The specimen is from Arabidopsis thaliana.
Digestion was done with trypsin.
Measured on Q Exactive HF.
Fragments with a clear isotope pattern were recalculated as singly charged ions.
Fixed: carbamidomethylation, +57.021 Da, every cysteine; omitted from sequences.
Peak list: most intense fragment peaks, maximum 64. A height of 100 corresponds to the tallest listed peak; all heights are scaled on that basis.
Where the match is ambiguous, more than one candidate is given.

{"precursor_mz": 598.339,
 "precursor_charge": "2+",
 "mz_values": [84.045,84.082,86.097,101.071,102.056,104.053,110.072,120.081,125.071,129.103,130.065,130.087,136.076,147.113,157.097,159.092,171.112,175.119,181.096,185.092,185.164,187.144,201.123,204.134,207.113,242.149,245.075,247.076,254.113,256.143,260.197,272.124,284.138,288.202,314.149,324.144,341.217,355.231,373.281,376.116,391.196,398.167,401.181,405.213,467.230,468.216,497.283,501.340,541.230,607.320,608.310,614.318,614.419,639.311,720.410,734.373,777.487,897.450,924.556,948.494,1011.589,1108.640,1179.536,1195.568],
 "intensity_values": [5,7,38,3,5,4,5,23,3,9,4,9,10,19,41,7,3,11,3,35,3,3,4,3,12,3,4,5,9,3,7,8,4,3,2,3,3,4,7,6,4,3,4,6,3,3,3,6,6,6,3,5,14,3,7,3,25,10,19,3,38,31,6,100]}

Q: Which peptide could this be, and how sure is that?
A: SPSFYLQLLK
P(correct): 0.99

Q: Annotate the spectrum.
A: a2 (157.097), imm. L/I (86.097), y8 (1011.589), b2 (185.092), y9 (1108.640), y6 (777.487), imm. F (120.081), y7 (924.556), y1 (147.113), y5 (614.419), imm. Y (136.076), b3-H2O (254.113), y1-H2O (129.103), y1-NH3 (130.087), b3 (272.124), y2 (260.197), imm. K-NH3 (84.082), y3 (373.281), y4 (501.340), int(YLQ) (405.213), imm. Q-NH3 (84.045), b4-H2O (401.181), int(LQL) (355.231), imm. Q (101.071), int(LQ) (242.149), int(PSFYL) (608.310)

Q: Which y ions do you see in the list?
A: y1, y2, y3, y4, y5, y6, y7, y8 and y9.

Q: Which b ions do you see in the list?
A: b2 and b3.

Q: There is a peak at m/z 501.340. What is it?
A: You are looking at y4 at m/z 501.340, which corresponds to the last 4 residues (QLLK), charge 1+.